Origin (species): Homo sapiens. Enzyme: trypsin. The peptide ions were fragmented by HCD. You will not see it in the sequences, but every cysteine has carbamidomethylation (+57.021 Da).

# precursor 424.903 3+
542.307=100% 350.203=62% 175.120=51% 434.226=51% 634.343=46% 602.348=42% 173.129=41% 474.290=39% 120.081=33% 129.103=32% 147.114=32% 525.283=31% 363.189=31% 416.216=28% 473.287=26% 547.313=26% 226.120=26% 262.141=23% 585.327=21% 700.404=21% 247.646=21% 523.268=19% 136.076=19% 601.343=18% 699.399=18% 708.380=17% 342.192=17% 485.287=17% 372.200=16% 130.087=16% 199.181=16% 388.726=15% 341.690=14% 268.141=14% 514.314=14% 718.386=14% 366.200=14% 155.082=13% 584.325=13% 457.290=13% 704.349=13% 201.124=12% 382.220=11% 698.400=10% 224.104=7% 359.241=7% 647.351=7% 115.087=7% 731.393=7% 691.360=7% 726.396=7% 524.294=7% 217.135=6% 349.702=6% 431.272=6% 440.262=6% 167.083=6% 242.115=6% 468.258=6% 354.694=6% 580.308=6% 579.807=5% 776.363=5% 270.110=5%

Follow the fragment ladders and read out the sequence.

The neutral mass is 1271.687 Da for the 3+ precursor at m/z 424.903.

y ladder from the C-terminus, baseline water + proton = 19.018:
y1 147.114: +128.096 = K
y2 262.141: +115.027 = D
y3 363.189: +101.048 = T
y4 434.226: +71.037 = A
y5 547.313: +113.087 = L/I
y6 634.343: +87.030 = S
y7 731.393: +97.050 = P
The gap from the last y ion to the whole peptide (MH+) is 541.30, which corresponds to a gap, left open

b ladder, read from the N-terminal end, beginning with a proton (1.007):
b 372.200: +371.193 = a gap, left open
b 485.287: +113.087 = L/I
b 542.307: +57.020 = G
b 726.396: +184.089 = maybe P + S; order not shown

Result: {371.193}LGPSLATDK, incomplete where a mass is shown. Mass does not tell L from I, so L stands for either.

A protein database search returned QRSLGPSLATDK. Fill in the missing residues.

QRS weighs 371.192, for the gap of 371.193.
The peptide's calculated mass is 1271.683 Da.

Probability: 0.99
Identified fragments: [(542.307, "b5"), (434.226, "y4"), (634.343, "y6"), (129.103, "y1-H2O"), (147.114, "y1"), (525.283, "b5-NH3"), (363.189, "y3"), (416.216, "y4-H2O"), (547.313, "y5"), (262.141, "y2"), (708.380, "b7-H2O"), (485.287, "b4"), (372.200, "b3"), (130.087, "y1-NH3"), (268.141, "b2-NH3"), (514.314, "a5"), (366.200, "y7^2"), (457.290, "a4"), (382.220, "y11^3"), (698.400, "a7"), (224.104, "internal GPS-H2O"), (731.393, "y7"), (726.396, "b7"), (524.294, "b5-H2O"), (242.115, "internal GPS"), (468.258, "b4-NH3"), (354.694, "b7-H2O^2")]